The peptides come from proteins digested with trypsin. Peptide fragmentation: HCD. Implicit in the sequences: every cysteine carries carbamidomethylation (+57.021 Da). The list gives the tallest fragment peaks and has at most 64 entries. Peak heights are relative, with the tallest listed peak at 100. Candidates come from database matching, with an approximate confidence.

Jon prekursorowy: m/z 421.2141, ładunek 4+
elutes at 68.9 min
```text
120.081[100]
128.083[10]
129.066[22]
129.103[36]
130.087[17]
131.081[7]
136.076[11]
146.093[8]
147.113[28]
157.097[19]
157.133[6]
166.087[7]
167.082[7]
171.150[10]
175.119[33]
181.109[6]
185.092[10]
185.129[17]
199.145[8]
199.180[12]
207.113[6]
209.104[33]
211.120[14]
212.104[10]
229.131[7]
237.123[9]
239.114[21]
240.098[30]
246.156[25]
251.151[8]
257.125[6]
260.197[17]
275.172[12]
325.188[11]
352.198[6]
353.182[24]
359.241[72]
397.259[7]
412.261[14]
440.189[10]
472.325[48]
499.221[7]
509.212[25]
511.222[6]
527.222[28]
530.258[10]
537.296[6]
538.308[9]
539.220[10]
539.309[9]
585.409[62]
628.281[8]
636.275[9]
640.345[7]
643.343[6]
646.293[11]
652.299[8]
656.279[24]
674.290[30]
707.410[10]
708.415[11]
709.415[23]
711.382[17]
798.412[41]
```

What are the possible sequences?
HASSGSFLPSANEHLK (confidence 0.99)

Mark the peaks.
147.113 [y(1)] | 260.197 [y(2)] | 397.259 [y(3)] | 640.345 [y(5)] | 711.382 [y(6)] | 798.412 [y(7)] | 209.104 [b(2)] | 440.189 [b(5)] | 527.222 [b(6)] | 674.290 [b(7)] | 129.103 [y(1)-H2O] | 130.087 [y(1)-NH3] | 509.212 [b(6)-H2O] | 656.279 [b(7)-H2O] | 181.109 [a(2)] | 646.293 [a(7)] | 636.275 [internal PSANEH] | 120.081 [imm(F)]

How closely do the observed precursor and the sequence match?
The calculated m/z is 421.2128, so the error is +3.2 ppm.